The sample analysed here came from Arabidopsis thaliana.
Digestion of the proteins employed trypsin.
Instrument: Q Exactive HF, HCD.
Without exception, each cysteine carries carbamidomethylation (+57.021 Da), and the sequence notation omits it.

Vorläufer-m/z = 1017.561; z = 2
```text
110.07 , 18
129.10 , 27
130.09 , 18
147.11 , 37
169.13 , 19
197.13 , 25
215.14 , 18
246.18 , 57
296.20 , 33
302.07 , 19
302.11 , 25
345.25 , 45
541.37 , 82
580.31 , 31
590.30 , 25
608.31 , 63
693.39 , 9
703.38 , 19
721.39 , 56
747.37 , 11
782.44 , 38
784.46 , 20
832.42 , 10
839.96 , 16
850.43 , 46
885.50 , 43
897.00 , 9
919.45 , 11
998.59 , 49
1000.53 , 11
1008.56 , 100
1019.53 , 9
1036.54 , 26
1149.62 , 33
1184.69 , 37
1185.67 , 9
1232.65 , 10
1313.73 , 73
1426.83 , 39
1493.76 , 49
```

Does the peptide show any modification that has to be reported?
No modification to report.

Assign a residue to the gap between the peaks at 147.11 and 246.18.
Subtraction gives 99.07, which matches the residue mass of valine (V) (99.07).

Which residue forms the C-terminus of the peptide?
Lysine, i.e. K.

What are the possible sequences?
ELLDHLESVLTNEPVVVK
P(correct): 0.99

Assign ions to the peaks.
  110.07 immonium H
  129.10 y_1-18
  130.09 y_1-17
  147.11 y_1
  169.13 int PV-28
  197.13 int PV
  215.14 a_2
  246.18 y_2
  296.20 int PVV
  345.25 y_3
  541.37 y_5
  580.31 a_5
  590.30 b_5-18
  608.31 b_5
  703.38 b_6-18
  721.39 b_6
  747.37 b_13^2+
  782.44 y_14^2+
  784.46 y_7
  832.42 b_7-18
  839.96 y_15^2+
  850.43 b_7
  885.50 y_8
  919.45 b_8-18
  998.59 y_9
  1008.56 prec-18^2+
  1036.54 b_9
  1149.62 b_10
  1184.69 y_11
  1232.65 b_11-18
  1313.73 y_12
  1426.83 y_13
  1493.76 b_13

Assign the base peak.
The ion prec-18^2+ accounts for m/z 1008.56: the whole peptide after loss of water.

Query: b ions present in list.
b5, b6, b7, b9, b10 and b13.

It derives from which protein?
Probable alpha,alpha-trehalose-phosphate synthase [UDP-forming] 11 (TPS11, Q9ZV48), residues 718 to 735; number of other genes with the same peptide: 3.